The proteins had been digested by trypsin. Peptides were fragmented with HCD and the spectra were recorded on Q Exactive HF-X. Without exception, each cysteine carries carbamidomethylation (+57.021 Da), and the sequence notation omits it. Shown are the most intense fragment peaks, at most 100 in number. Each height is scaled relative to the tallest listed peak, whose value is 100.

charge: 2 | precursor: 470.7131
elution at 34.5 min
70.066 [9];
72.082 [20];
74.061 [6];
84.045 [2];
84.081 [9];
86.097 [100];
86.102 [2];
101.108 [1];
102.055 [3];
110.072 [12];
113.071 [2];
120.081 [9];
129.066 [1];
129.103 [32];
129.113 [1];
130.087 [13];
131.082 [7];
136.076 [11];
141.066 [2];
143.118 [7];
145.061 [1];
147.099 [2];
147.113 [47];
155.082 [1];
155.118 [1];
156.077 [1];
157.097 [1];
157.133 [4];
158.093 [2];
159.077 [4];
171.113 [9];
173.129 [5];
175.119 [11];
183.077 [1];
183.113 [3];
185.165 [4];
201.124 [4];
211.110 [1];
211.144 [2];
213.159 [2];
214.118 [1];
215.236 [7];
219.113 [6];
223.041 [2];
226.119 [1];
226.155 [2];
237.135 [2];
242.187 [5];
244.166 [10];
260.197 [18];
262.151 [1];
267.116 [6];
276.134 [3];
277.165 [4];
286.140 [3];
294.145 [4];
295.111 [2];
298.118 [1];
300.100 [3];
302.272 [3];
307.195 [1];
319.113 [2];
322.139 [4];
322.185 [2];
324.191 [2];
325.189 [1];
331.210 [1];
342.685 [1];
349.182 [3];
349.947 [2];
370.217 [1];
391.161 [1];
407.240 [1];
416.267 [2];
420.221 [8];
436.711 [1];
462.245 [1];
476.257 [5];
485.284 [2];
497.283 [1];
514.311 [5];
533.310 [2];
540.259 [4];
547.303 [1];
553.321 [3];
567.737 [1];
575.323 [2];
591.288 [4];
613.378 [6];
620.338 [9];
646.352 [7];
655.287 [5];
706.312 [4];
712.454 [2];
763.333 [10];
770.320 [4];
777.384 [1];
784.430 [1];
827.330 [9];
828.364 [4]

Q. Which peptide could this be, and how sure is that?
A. LGDDAM(+15.99)FR (0.99)

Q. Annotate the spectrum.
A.
immonium L/I 86.097
immonium F 120.081
immonium R 129.113
a_2+ 143.118
y_1-NH3+ 158.093
b_2+ 171.113
y_1+ 175.119
b_3+ 286.140
y_2+ 322.185
y_4+ 540.259
y_5-CH4SO+ 591.288
y_5+ 655.287
y_6-CH4SO+ 706.312
y_7-CH4SO+ 763.333
y_6+ 770.320
y_7+ 827.330

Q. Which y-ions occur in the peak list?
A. y1, y2, y4, y5, y6 and y7.

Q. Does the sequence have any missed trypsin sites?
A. Zero.

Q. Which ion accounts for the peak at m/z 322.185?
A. It is y_2+ at m/z 322.185: the last 2 residues (FR), charge 1+.

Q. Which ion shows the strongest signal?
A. m/z 86.097 is assigned as immonium L/I, that is, the immonium ion of leucine or isoleucine.